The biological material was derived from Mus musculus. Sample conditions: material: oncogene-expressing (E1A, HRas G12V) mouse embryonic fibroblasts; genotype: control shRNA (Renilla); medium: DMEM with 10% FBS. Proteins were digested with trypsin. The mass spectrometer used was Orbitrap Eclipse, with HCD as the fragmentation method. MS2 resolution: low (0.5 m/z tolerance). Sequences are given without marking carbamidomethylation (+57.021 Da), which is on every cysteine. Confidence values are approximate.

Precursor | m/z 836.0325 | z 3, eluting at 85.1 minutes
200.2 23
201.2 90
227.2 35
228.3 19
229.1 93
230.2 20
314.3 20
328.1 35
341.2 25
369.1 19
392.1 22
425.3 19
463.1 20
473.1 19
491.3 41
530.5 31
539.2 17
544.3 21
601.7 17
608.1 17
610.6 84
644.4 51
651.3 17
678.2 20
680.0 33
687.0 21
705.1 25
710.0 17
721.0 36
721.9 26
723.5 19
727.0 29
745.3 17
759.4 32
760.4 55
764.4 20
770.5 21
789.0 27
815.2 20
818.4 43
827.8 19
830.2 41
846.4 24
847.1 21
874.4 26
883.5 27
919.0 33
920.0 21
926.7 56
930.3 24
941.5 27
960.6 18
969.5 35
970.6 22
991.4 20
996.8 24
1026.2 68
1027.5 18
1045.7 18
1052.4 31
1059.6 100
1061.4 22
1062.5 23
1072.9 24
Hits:
  DLVQLTHCHDPEMDFFENMK - 99%
Molecular formula: C108H160N28O35S3 | Calculated monoisotopic mass: 2505.0763 Da | Mass error: -0.3 ppm | From protein: Small subunit processome component 20 homolog (Utp20, Q5XG71) | Residues the ladder does not order: D1-L2, H7-C8, H9-D10, P11-E12, F15-E17, N18-K20
Fragment matches: 201.2 [a(2)], 229.1 [b(2)], 328.1 [b(3)], 392.1 [y(3)], 610.6 [b(10)++], 644.4 [y(10)++], 651.3 [y(5)-NH3], 723.5 [b(12)++], 770.5 [y(12)++], 789.0 [b(13)++], 815.2 [y(6)], 830.2 [p-H2O+++], 846.4 [b(14)++], 919.0 [y(14)++], 930.3 [y(7)], 969.5 [y(15)++], 1026.2 [y(16)++], 1061.4 [y(8)]